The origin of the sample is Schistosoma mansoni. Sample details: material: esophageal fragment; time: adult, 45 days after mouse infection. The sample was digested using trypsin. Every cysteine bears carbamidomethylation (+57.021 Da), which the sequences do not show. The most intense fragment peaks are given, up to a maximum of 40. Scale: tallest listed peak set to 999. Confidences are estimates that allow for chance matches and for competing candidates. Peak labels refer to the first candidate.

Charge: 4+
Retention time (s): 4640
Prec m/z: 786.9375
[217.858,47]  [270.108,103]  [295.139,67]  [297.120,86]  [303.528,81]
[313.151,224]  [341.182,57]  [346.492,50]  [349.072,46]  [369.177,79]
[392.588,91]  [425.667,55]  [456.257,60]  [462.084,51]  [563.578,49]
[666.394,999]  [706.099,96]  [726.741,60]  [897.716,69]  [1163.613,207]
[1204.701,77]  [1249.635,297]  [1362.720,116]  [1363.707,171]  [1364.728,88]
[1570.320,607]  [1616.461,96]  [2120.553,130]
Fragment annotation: {"456.257": "y4", "666.394": "y6 +PI", "1204.701": "y11", "1249.635": "b9", "1362.720": "b10 +I", "270.108": "internal-PGD", "295.139": "internal-PSQ-H2O", "313.151": "internal-PSQ", "369.177": "internal-PGDV"}
Likeliest peptide: LIWYYRQPEIPGDVPIPSQLLPISPPR (weak)
Observed mass: 3143.721 Da